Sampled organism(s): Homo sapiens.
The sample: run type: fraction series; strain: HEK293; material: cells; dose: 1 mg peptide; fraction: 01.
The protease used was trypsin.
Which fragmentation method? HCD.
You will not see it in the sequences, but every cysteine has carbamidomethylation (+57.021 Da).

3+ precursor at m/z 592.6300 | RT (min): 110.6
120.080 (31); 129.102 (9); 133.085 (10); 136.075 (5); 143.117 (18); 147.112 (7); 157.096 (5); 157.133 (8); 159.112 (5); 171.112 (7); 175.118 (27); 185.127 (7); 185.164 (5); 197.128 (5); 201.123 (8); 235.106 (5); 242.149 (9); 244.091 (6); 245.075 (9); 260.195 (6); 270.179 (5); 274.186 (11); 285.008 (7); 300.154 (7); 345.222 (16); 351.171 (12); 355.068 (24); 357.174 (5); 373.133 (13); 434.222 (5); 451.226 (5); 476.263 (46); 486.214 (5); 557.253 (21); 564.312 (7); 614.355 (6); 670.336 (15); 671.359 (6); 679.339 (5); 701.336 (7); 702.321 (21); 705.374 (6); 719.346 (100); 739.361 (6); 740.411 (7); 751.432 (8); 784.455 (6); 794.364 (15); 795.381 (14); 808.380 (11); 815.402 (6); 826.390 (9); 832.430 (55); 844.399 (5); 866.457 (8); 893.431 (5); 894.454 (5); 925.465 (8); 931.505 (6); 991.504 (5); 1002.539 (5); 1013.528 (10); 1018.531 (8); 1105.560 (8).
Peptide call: LADEQLSSVIQDMAVR at M+1
Match probability: 90%
Close rivals: none
Modified residues: none
Monoisotopic mass: 1773.8931 Da
Explained intensity: 64%
Cleavages seen: 12 of 15
From protein: sn-1-specific diacylglycerol lipase ABHD11 (ABHD11, Q8NFV4)
Residues: 192-207
Taxon: Homo sapiens
Order taken from the database: L1-A2, E4-Q5, Q11-D12
Annotation: 143.12 [internal AV-CO], 157.13 [a2], 171.11 [internal AV], 175.12 [y1], 185.13 [b2], 201.12 [internal LS], 242.15 [internal QL], 244.09 [internal QD], 245.08 [internal DE], 274.19 [y2], 300.15 [b3], 345.22 [y3], 351.17 [y6-H2O++], 357.17 [internal IQD], 373.13 [internal DEQ], 476.26 [y4], 486.21 [internal DEQL], 557.25 [b5], 670.34 [b6], 701.34 [y6-H2O], 702.32 [y6-NH3], 719.35 [y6], 739.36 [b7-H2O], 815.40 [y7-NH3], 826.39 [b8-H2O], 832.43 [y7], 844.40 [b8], 925.47 [b9-H2O], 931.51 [y8], 1018.53 [y9], 1105.56 [y10]